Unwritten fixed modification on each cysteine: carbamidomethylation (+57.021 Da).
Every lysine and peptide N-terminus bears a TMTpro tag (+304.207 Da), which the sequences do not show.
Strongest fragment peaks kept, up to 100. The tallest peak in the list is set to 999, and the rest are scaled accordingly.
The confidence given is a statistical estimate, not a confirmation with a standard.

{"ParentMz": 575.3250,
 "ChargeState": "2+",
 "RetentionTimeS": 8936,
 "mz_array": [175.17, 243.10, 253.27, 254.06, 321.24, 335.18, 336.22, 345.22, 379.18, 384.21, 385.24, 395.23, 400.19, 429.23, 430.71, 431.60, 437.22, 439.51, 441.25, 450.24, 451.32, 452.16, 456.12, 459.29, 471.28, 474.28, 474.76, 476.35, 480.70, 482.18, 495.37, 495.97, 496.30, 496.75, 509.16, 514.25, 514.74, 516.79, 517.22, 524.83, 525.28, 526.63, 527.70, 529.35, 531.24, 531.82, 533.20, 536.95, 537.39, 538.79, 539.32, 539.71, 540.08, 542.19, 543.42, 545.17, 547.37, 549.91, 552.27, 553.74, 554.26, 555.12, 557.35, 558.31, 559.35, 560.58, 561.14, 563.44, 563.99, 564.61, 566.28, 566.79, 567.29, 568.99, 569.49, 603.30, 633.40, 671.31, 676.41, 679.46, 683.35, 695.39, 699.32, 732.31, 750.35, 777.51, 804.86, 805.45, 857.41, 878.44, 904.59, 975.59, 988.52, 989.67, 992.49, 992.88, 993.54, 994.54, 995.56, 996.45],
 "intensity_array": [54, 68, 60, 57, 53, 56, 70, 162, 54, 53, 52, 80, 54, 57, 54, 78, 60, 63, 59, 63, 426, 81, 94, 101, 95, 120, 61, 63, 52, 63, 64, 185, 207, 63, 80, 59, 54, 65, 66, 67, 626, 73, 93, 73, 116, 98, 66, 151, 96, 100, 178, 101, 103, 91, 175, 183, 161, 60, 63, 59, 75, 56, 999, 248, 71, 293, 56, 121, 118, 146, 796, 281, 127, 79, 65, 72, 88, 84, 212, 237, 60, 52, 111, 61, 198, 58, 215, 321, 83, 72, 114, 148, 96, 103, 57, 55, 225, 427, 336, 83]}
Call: LEEEVAR (prob. 0.98)
Calculated monoisotopic mass: 1148.6362 Da; Matched intensity: 17%; Bonds covered: 6 of 6; Protein's organism: Homo sapiens; Measured neutral mass: 1148.635 Da; Order not shown by the fragments: none
Interpreted peaks: y1 at 175.17, y3 at 345.22, y4 at 474.28, y5 at 603.30, y6 at 732.31, b2 at 547.37, b3 at 676.41, b4 at 805.45, b5 at 904.59, b6 at 975.59, b2-H2O at 529.35, parent-H2O++ at 566.28

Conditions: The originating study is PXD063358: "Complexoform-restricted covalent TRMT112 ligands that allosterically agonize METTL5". The sample originates from Homo sapiens. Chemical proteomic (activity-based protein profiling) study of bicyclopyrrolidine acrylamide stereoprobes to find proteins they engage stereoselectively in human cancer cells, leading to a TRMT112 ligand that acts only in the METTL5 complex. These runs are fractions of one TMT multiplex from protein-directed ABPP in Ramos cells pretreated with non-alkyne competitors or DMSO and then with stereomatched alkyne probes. Sample conditions: strain: Ramos; material: cells; extract: streptavidin enrichment of probe-labelled proteins (protein-directed ABPP); method: TMT multiplex, MS3, Orbitrap; multiplexed conditions: DMSO or competitors FWG-1A, FWG-1B, FWG-2A, FWG-2B (50 µM, 3 h) followed by alkyne probes FWG-3A, FWG-3B, FWG-4A, FWG-4B (10 µM, 1 h); fraction: 02. Digestion of the proteins employed trypsin. Fragmentation type: CID. Low-resolution MS/MS; allow 0.5 m/z on fragment masses.